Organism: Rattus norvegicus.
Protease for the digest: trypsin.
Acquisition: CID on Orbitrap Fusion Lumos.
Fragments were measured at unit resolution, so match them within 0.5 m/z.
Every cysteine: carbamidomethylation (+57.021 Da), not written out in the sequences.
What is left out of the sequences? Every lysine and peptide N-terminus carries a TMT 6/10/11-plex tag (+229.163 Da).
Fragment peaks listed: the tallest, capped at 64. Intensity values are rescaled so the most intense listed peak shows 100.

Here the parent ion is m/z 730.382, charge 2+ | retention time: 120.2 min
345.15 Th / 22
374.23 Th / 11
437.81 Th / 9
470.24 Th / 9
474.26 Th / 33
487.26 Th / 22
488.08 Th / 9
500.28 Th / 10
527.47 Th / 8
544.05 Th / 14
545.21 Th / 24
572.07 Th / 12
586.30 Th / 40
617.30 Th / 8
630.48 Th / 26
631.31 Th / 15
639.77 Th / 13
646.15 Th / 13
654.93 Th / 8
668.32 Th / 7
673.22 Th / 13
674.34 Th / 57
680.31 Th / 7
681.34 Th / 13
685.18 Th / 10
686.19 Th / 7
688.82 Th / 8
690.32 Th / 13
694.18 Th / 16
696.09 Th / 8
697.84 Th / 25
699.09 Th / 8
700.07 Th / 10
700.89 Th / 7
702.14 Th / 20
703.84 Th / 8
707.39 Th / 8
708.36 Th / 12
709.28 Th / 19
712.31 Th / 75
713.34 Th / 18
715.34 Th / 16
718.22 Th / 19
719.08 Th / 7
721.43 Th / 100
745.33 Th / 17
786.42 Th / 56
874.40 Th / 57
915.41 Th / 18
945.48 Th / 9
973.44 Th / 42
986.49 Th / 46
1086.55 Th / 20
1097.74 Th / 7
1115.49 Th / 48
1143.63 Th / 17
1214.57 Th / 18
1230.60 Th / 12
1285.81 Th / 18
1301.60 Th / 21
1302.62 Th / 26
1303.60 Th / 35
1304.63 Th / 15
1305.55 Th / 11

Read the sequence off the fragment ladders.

The precursor ion (m/z 730.382, charge 2+) has a neutral mass of 1458.749 Da.

y ions, from the C-terminus, starting at water plus a proton (19.018):
y? 374.23: +355.21 = an unresolved gap
y? 487.26: +113.03 = L/I
y? 586.30: +99.04 = V
y? 715.34: +129.04 = E
y? 786.42: +71.08 = A
y? 915.41: +128.99 = E
y? 986.49: +71.08 = A
y? 1115.49: +129.00 = E
The gap from the last y ion to the whole peptide (MH+) is 344.27, which corresponds to D with the terminal +229.16

Reading from the N-terminal end, the b series starts at a proton (1.007):
b1 345.15: +344.14 = D with the terminal +229.16
b2 474.26: +129.11 = E
b3 545.21: +70.95 = A
b4 674.34: +129.13 = E
b5 745.33: +70.99 = A
b6 874.40: +129.07 = E
b7 973.44: +99.04 = V
b8 1086.55: +113.11 = L/I
b9 1143.63: +57.08 = G
b10 1214.57: +70.94 = A
From the last b ion to the whole peptide (MH+ - H2O): 227.18 = a gap (could be A + R, or L/I + N, or Q + V, in either order)

That gives DEAEAEVLGA(227.18 Da); these steps do not settle the rest. Leu and Ile weigh the same, so both are written L.

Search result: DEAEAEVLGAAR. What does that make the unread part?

AR accounts for the 227.18 gap (calc. 227.138).
Total: 1458.752 Da calculated, 1458.749 Da from the precursor.

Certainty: 99%
Peak labels: 345.15 (b1), 374.23 (y4), 470.24 (y5-NH3), 474.26 (b2), 487.26 (y5), 488.08 (y5 isotope), 545.21 (b3), 586.30 (y6), 674.34 (b4), 715.34 (y7), 721.43 (precursor-H2O++), 745.33 (b5), 786.42 (y8), 874.40 (b6), 915.41 (y9), 945.48 (a7), 973.44 (b7), 986.49 (y10), 1086.55 (b8), 1115.49 (y11), 1143.63 (b9), 1214.57 (b10)